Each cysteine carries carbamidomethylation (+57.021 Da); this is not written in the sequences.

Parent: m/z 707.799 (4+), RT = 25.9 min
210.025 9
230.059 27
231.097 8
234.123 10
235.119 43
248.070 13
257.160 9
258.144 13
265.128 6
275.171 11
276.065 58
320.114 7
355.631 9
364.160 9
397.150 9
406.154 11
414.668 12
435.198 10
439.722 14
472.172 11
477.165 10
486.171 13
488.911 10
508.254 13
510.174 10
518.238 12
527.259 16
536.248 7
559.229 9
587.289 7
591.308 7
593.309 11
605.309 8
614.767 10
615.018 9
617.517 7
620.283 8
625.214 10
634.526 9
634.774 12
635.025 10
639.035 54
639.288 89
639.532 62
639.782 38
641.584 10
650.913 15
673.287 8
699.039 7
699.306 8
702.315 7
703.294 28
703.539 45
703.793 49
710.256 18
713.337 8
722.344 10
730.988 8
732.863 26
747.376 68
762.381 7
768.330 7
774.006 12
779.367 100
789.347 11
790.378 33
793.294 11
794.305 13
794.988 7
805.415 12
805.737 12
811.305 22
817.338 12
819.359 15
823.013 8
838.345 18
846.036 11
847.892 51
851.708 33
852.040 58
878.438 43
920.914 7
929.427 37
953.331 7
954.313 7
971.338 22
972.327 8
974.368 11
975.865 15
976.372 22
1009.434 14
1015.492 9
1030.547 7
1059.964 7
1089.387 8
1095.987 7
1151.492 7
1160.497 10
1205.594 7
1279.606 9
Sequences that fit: {"CDPHEATCYDDGKTYHVGEQW[+3.9949]QK": "high, 85%", "another sequence or form": "very low, 15%"}
Modifications: oxidation to kynurenine on W21
Elemental formula: C119H170N34O43S2
Bond coverage: 17 of 22
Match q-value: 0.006
Protein: Fibronectin (FN1, P02751)
Residues: 2379-2401
Species: Homo sapiens
Order not shown by the fragments: C1-D2, G12-K13, T14-Y15, Q20-W21, Q22-K23
Peaks accounted for: y6 at 779.367 | y21++++ isotope at 639.288 | y21+++ isotope at 852.040 | b2 at 276.065 | y21++++ at 639.035 | y14++ at 847.892 | precursor-NH3++++ isotope at 703.793 | precursor-NH3++++ at 703.539 | PH internal at 235.119 | y7 at 878.438 | y15++ at 929.427 | y13++ at 790.378 | y21+++ at 851.708 | precursor-H2O++++ at 703.294 | y12++ at 732.863 | b8 at 971.338 | b7 at 811.305 | b16++ isotope at 976.372 | b6 at 710.256 | y13+++ at 527.259 | b16+++ at 650.913 | y20+++ at 819.359 | b16++ at 975.865 | y7++ at 439.722 | y16++ at 1009.434 | y2-NH3 at 258.144 | a2 at 248.070 | b8++ at 486.171 | y8++ at 508.254 | y2 at 275.171 | b7-H2O at 793.294 | b7++ at 406.154 | y4 at 593.309 | y12+++ at 488.911 | b10++ at 625.214 | PHEA internal at 435.198 | y20++++ at 614.767 | b8-H2O++ at 477.165 | b4 at 510.174 | y5 at 722.344 | y8 at 1015.492 | y10 at 1279.606 | b6++ at 355.631 | y2-H2O at 257.160 | b7-H2O++ at 397.150 | PHE internal at 364.160 | y20++++ isotope at 615.018 | y16+++ at 673.287 | b8-H2O at 953.331 | y15-NH3++ at 920.914 | b5++ at 320.114 | PHEAT internal at 536.248 | y19-NH3++ at 1151.492 | y17++ at 1059.964

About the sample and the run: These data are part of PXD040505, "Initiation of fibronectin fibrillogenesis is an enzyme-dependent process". The specimen is from Homo sapiens. Proteins were proteolysed with trypsin. Acquired with HCD fragmentation.